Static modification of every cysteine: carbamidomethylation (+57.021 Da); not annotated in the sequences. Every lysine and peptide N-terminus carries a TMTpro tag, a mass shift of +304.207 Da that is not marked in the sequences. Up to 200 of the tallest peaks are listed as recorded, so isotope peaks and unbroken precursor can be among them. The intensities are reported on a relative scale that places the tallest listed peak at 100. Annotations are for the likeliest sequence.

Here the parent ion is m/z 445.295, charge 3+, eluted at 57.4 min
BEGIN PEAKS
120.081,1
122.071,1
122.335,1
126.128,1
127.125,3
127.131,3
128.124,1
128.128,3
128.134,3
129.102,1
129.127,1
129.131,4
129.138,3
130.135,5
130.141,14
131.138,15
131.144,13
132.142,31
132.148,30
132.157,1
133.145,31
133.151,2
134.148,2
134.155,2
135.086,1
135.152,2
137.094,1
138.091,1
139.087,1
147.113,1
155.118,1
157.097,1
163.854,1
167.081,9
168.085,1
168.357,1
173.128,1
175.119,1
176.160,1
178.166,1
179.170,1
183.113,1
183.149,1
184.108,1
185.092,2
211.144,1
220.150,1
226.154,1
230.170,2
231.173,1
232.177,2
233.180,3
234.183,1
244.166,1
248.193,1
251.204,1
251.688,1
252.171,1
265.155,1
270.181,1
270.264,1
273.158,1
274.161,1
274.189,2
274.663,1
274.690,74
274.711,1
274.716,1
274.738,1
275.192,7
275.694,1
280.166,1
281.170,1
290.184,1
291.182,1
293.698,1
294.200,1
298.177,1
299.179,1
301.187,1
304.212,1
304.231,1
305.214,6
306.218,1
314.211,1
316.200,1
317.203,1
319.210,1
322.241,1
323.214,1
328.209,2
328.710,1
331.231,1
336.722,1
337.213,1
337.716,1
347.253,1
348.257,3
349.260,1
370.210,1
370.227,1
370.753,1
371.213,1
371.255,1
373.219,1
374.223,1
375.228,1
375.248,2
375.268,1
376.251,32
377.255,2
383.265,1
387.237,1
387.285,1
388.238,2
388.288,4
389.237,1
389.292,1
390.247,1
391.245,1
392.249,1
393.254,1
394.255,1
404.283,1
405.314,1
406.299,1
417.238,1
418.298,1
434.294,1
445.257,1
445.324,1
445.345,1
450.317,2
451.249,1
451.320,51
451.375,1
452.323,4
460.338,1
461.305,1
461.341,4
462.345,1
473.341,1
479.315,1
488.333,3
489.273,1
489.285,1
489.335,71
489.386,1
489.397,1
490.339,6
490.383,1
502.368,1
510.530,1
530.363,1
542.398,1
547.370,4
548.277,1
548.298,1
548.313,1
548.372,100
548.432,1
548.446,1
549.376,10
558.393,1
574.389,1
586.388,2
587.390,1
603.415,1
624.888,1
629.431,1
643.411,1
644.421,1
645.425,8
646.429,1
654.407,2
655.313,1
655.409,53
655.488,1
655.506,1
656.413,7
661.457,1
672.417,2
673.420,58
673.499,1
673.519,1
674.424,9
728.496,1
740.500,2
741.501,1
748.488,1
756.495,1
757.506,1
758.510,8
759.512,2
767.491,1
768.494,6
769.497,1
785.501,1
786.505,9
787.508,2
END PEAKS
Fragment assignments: y1 451.320, y2 548.372, y2++ 274.690, y3 661.457, y3++ 331.231, y4 748.488, b1 376.251, b2 489.335, b3 586.388, b4 673.420, b5 786.505, y1-NH3 434.294, y2-H2O 530.363, b4-H2O 655.409, b5-H2O 768.494, a1 348.257, a2 461.341, a3 558.393, a4 645.425, a5 758.510, int PS-CO 157.097, int PS-H2O 167.081, int LP-CO 183.149, int PS 185.092, int LP 211.144, int LPS-H2O 280.166, int LPS 298.177, whole tag 305.214, reporter 126.128, reporter 127.125, reporter 127.131, reporter 128.124, reporter 128.128, reporter 128.134, reporter 129.127, reporter 129.131, reporter 129.138, reporter 130.135, reporter 130.141, reporter 131.138, reporter 131.144, reporter 132.142, reporter 132.148, reporter 133.145, reporter 133.151, reporter 134.148, reporter 134.155, reporter 135.152, int PS-H2O 13C 168.085, int LPS-H2O 13C 281.170, int LPS 13C 299.179, whole tag 13C 306.218, a1 13C 349.260, b1 13C 377.255, y1 13C 452.323, a2 13C 462.345, b2 13C 490.339, y2 13C 549.376, b3 13C 587.390, a4 13C 646.429, b4-H2O 13C 656.413, b4 13C 674.424, a5 13C 759.512, b5-H2O 13C 769.497, b5 13C 787.508
Proposed peptide: ALPSIPK - 98%
PTMs: only the fixed ones
Chemical formula: C50[13C]14H110N10[15N]4O15
Matched intensity: 90%
From protein: Focal adhesion kinase 1 (Ptk2, P34152)
Residues: 369-375
Taxon: Mus musculus
Observed mass: 1332.863 Da
Order not fixed by the main ion series: none

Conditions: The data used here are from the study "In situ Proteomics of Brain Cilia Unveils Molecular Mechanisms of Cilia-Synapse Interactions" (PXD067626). Sample origin: Mus musculus. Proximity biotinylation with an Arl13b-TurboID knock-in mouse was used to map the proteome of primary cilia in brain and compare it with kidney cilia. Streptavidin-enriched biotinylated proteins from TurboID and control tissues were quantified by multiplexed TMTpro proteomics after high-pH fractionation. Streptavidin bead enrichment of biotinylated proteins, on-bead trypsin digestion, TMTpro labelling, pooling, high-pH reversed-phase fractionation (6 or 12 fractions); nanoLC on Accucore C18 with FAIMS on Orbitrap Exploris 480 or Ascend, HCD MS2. Sample conditions: extract: streptavidin-enriched biotinylated proteins; fraction: fraction 9. Protein digestion was performed with trypsin. The method of fragmentation was HCD.